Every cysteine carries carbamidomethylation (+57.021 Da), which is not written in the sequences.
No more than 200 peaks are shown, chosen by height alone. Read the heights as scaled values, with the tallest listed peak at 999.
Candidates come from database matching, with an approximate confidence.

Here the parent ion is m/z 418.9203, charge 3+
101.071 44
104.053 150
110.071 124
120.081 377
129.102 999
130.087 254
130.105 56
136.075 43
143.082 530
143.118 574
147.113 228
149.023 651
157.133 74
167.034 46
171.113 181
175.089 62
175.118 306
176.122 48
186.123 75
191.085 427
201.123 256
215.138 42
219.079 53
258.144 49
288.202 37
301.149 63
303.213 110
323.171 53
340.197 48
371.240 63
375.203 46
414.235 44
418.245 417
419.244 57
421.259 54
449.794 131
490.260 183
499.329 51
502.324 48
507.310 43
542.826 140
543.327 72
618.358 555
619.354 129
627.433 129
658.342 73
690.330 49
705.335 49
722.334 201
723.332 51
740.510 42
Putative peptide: GLADGTIKKPVR 0.90
PTMs: none
Calculated monoisotopic mass: 1253.7456 Da
Mass error: -5.2 ppm
Intensity explained: 22%
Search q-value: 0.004
Measured neutral mass: 1253.739 Da
Ions assigned: 143.118: a2; 171.113: b2; 175.118: y1; 176.122: y1 M+1; 186.123: y3^2+; 371.240: y3; 449.794: y8^2+; 499.329: y4; 507.310: y9^2+; 542.826: y10^2+; 543.327: y10^2+ M+1; 627.433: y5; 740.510: y6

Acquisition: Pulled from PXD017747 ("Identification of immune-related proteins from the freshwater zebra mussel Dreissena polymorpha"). Biological source: Dreissena polymorpha. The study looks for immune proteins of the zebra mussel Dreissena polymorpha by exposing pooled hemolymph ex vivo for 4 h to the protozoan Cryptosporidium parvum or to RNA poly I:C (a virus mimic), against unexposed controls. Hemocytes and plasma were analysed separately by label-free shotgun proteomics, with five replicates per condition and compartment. For digestion, trypsin was used. Instrument of acquisition: Q Exactive HF.